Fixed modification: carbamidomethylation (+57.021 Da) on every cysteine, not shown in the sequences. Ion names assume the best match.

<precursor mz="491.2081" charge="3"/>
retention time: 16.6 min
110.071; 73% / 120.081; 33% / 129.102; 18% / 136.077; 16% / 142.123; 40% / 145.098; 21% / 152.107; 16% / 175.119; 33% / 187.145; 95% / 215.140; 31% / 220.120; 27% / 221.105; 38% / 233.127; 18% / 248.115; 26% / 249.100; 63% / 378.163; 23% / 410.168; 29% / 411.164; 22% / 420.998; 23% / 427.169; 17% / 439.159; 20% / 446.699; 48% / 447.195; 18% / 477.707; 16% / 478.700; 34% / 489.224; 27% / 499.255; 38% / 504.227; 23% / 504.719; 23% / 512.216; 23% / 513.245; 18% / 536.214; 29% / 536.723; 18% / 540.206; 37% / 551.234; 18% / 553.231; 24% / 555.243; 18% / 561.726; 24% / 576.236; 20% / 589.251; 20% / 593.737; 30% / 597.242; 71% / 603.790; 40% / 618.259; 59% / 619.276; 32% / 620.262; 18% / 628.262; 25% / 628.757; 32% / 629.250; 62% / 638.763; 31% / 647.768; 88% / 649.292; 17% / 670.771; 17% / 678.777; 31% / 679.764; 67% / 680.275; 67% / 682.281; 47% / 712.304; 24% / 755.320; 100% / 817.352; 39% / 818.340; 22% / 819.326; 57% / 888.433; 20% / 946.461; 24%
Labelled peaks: 175.119 is y(1) +R | 553.231 is y(4) +M[Oxidation]CA | 682.281 is y(5) +E | 819.326 is y(6) +H | 410.168 is y(6)^2 | 478.700 is y(7)^2 +H | 536.214 is y(8)^2 +D | 593.737 is y(9)^2 +D | 629.250 is y(10)^2 +A | 679.764 is y(11)^2 +T | 215.140 is b(2) +IT | 489.224 is y(4)-CH4SO | 446.699 is y(7)-CH4SO^2 | 561.726 is y(9)-CH4SO^2 | 597.242 is y(10)-CH4SO^2 | 647.768 is y(11)-CH4SO^2 | 670.771 is y(11)-H2O^2 | 187.145 is a(2) | 439.159 is int. ADDH | 110.071 is immonium H
First choice: ITADDHHEM[Oxidation]CAR (99%)
Precursor mass error: +3.0 ppm; Share of listed intensity explained: 42%; Bond coverage: 9 of 11; Precursor neutral mass: 1470.602 Da; Termini: one end was not made by the enzyme

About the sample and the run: Sample details: organism: Paraescarpia echinospica with endosymbiont; material: trophosome; setting: deep-sea cold seep. Peptides were produced with trypsin as the protease. These spectra were measured on LTQ Orbitrap.